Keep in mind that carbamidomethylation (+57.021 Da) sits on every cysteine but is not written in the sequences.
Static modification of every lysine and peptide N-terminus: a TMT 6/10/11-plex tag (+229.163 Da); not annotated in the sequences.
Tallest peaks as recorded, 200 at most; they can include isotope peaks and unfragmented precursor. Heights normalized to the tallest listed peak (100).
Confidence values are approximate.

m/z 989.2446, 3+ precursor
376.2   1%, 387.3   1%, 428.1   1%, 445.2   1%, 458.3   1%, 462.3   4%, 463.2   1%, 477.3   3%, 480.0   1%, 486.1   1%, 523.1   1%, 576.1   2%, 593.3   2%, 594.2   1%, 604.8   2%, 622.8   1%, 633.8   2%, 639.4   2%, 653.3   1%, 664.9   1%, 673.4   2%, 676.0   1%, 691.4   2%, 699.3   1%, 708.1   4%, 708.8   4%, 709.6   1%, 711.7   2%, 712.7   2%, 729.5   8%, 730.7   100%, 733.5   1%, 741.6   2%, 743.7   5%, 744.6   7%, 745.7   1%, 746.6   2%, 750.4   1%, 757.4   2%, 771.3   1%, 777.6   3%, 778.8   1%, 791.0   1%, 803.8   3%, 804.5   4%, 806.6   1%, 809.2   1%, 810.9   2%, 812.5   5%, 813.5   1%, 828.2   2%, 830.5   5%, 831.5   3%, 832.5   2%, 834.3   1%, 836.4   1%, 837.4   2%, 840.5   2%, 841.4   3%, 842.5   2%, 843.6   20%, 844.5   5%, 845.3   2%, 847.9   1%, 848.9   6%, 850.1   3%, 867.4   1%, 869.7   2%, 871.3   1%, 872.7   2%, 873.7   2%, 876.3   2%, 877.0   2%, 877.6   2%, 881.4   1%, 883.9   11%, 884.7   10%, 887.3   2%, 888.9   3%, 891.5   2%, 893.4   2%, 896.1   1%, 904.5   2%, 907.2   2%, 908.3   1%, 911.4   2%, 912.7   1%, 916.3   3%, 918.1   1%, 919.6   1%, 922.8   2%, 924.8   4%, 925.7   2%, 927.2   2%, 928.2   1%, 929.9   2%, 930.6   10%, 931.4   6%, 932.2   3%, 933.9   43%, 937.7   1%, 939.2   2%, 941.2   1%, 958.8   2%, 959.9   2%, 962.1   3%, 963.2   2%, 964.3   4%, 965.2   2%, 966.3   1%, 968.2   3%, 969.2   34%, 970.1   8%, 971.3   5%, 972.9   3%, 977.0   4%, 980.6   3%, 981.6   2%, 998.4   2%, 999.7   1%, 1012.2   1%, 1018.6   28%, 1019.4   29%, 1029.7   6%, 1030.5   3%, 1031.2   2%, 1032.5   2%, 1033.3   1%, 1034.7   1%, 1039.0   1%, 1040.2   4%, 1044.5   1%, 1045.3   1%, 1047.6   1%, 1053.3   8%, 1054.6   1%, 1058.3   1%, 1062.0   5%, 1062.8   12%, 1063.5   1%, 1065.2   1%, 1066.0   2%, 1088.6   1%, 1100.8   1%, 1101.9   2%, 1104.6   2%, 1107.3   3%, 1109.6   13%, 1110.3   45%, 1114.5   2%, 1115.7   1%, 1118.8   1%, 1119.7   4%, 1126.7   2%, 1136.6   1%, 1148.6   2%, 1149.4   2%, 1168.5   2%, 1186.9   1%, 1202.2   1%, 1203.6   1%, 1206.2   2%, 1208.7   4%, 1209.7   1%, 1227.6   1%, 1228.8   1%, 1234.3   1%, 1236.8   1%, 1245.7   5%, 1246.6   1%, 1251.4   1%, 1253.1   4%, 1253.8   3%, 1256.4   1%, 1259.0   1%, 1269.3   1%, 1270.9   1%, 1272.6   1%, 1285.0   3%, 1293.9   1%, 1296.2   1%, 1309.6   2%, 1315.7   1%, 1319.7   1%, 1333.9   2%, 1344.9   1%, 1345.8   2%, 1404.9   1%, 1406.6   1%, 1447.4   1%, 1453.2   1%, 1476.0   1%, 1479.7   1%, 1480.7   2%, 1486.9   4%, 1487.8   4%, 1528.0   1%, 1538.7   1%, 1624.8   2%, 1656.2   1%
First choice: VVMAVTPAQTGPATAAAVAVSIPGVTK (prob. 0.99)
Share of listed intensity explained: 29%
From protein: PH domain-containing protein (PAPYR_9573, A0ABQ8UC73)
Position in protein: 1145-1171
Organism: Paratrimastix pyriformis
Interpreted peaks: 933.9 (b18 2+); 969.2 (b19 2+); 1018.6 (b20 2+); 843.6 (y6); 1109.6 (b9-NH3 or b22-H2O 2+); 883.9 (b17 2+); 930.6 (y7); 1053.3 (b21-H2O 2+); 729.5 (b5); 1029.7 (y8); 844.5 (y6 isotope); 812.5 (b6-H2O); 830.5 (b6); 980.6 (b8-H2O); 777.6 (b14 2+); 1030.5 (y8 isotope); 1253.8 (y11-NH3); 477.3 (y2); 841.4 (y16 2+); 981.6 (b8-H2O isotope); 813.5 (b6-H2O isotope)

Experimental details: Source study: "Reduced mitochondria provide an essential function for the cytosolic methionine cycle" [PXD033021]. Source organism: Paratrimastix pyriformis. Recorded for this sample: material: cells; tmt channels: differential centrifugation subcellular fractions (LOPIT). Peptides were generated by digestion with trypsin. Run on Orbitrap Fusion, fragmented with CID. Fragment masses are of low resolution, good to about 0.5 m/z.